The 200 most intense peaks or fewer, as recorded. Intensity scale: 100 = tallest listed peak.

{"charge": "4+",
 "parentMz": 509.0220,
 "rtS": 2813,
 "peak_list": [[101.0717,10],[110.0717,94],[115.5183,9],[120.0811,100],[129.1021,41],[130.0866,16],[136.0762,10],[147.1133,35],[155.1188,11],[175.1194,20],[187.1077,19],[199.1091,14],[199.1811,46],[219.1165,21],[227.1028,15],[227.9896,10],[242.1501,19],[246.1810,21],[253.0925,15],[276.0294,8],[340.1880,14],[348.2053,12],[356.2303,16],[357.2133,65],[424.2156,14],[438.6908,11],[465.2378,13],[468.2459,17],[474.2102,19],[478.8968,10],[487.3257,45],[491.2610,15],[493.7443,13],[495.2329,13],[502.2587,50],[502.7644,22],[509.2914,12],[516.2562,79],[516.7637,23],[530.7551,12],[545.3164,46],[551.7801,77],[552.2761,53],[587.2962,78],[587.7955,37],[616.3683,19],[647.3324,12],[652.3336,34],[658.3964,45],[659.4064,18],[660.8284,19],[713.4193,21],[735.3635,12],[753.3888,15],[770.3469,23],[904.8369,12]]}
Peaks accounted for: 147.11: y1, 246.18: y2, 487.33: y4, 616.37: y5, 713.42: y6, 357.21: y6²⁺, 516.26: b9²⁺, 551.78: b10²⁺, 587.30: b11²⁺, 660.83: b12²⁺, 129.10: y1-H2O, 130.09: y1-NH3, 356.23: y3-H2O, 348.21: y6-H2O²⁺, 199.18: a2, 199.11: internal PE-CO, 227.10: internal PE, 242.15: internal LQ, 253.09: internal DH, 340.19: internal PEL, 468.25: internal PELQ, 101.07: imm. Q, 110.07: imm. H, 120.08: imm. F, 587.80: b11²⁺ isotope
Putative IDs: {"LIDHMVQGHAAFPELQVK": "probable, 90%"}
Molecular formula: C92H145N25O25S
Matched intensity: 61%
Source protein: FGGY carbohydrate kinase domain-containing protein (FGGY, Q96C11)
Protein positions: 337-354
Species: Homo sapiens
Observed mass: 2032.059 Da
Residues whose order the peaks leave open: L1-H9, L15-Q16

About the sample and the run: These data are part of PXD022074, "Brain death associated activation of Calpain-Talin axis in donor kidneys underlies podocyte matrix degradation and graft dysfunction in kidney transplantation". Species: Homo sapiens. Conditions of this sample: run type: fraction series; material: kidney cortex biopsy, pooled; fraction: gel slice 13. Enzyme: trypsin. Instrument for these spectra: Q Exactive HF.